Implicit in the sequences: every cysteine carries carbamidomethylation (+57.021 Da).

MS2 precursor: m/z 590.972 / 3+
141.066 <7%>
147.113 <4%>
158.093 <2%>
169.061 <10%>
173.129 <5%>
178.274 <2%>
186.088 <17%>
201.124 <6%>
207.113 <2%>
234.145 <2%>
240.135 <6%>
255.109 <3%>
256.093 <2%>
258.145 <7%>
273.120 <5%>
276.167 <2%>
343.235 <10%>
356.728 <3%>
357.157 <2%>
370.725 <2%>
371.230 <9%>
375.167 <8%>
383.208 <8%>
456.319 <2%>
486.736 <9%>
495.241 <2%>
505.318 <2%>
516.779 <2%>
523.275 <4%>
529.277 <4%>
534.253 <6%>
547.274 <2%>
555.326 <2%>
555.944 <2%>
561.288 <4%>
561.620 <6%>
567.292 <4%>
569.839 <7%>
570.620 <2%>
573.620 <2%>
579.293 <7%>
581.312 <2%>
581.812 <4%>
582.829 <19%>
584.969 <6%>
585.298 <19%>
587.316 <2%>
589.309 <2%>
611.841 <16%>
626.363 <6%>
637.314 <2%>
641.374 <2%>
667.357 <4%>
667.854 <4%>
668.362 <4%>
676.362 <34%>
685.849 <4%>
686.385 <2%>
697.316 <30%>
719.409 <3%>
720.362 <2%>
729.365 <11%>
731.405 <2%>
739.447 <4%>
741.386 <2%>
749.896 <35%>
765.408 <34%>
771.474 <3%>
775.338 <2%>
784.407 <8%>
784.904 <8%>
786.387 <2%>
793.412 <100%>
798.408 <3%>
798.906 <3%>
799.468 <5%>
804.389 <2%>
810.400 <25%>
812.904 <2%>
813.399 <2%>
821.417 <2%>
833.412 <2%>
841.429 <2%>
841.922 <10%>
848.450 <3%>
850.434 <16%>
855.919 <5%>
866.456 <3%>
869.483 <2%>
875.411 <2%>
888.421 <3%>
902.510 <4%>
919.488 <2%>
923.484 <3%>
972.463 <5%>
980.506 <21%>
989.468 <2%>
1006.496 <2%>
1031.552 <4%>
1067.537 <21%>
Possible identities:
  ANSFESRLTPSRFMK, probability 0.99
Mods: none
Elemental formula: C77H123N23O23S
Calculated mass: 1769.8883 Da
Share of listed intensity explained: 53%
Bond coverage: 9 of 14
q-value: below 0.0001
Observed mass: 1769.894 Da
Interpreted peaks:
y1+: 147.11
a2+: 158.09
b2-NH3+: 169.06
b2+: 186.09
b3-H2O+: 255.11
b3-NH3+: 256.09
b3+: 273.12
y6++: 383.21
b9-NH3++: 495.24
y13+++: 529.28
y14+++: 567.29
precursor-H2O+++: 584.97
precursor-NH3+++: 585.30
y10++: 611.84
y11-H2O++: 667.36
y11-NH3++: 667.85
y5+: 668.36
y11++: 676.36
y12-NH3++: 741.39
y12++: 749.90
y6+: 765.41
b7-NH3+: 775.34
y13-H2O++: 784.41
y13-NH3++: 784.90
y13++: 793.41
b14-NH3++: 804.39
b14++: 812.90
b14++ isotope: 813.40
y14-H2O++: 841.43
y14-NH3++: 841.92
y7-H2O+: 848.45
y14++: 850.43
y7+: 866.46
b8-NH3+: 888.42
b9-NH3+: 989.47
b9+: 1006.50
Probable co-eluting peptide: ISGLIYEETR/2 at m/z 590.81, with b2+ 201.12, b3+ 258.15, y2+ 276.17, b4+ 371.23, y4+ 534.25, y5+ 697.32, y6+ 810.40, y7+ 923.48, y8+ 980.51, y9+ 1067.54

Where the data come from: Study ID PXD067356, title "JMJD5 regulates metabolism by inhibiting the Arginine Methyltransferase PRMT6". Organisms in this study: Homo sapiens and Mus musculus. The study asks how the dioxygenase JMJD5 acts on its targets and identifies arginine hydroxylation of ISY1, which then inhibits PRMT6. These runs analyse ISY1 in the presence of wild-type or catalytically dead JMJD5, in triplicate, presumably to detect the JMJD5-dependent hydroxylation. Conditions of this sample: genotype: JMJD5 wild type. Cleaved with trypsin. Recorded with HCD fragmentation (instrument: Orbitrap Fusion Lumos).